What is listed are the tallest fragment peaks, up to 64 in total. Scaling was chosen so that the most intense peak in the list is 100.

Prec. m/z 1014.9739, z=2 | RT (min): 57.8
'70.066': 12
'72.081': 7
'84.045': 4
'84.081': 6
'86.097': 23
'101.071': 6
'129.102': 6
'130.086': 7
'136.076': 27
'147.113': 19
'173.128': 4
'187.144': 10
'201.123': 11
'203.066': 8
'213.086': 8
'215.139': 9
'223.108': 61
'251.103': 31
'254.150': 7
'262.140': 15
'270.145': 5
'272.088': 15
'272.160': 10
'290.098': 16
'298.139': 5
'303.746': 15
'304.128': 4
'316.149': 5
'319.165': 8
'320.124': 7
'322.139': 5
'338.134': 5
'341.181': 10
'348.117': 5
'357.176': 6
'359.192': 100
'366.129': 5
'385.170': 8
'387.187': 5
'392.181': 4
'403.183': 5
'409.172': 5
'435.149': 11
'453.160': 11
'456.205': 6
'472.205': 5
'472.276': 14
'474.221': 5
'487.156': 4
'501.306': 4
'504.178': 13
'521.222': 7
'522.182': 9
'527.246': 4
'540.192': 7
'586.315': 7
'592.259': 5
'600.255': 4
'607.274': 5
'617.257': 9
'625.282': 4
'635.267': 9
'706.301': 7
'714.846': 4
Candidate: SYSDSLAAYLDEQNLPDK, probability 99%
Calculated monoisotopic mass: 2027.9324 Da; Precursor mass error: +0.4 ppm; Explained intensity: 78%; Bonds covered: 9 of 17; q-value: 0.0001; Taxon: Fructobacillus tropaeoli; Stretches of unproven order: S1-Y2, L6-Q13
Annotation:
147.11 → y1 +K
262.14 → y2 +D
359.19 → y3 +P
472.28 → y4 +L
586.32 → y5 +N
251.10 → b2 +SY
338.13 → b3 +S
453.16 → b4 +D
540.19 → b5 +S
129.10 → y1-H2O
130.09 → y1-NH3
341.18 → y3-H2O
320.12 → b3-H2O
435.15 → b4-H2O
522.18 → b5-H2O
635.27 → b6-H2O
706.30 → b7-H2O
223.11 → a2
173.13 → int. SL-CO
201.12 → int. SL
203.07 → int. SD
213.09 → int. PD
254.15 → int. SLA-H2O
272.09 → int. SDS-H2O
272.16 → int. SLA
290.10 → int. SDS
298.14 → int. DSL-H2O
316.15 → int. DSL
348.12 → int. YSD-H2O
366.13 → int. YSD
387.19 → int. DSLA
392.18 → int. YLD
403.18 → int. SDSL
521.22 → int. YLDE
70.07 → imm. P
84.05 → imm. E-H2O
84.08 → imm. K-NH3
86.10 → imm. L/I
101.07 → imm. Q
136.08 → imm. Y

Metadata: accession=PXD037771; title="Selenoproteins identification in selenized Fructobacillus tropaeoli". The specimen is from Fructobacillus tropaeoli. Conditions of this sample: strain: CRL 2034; material: cell-free extract; medium: MRSf; time: 24 h growth; extract: size-exclusion chromatography selenium peak fraction, trypsin digest. Proteins were digested with trypsin. The spectra come from Q Exactive HF, and fragmentation was by HCD.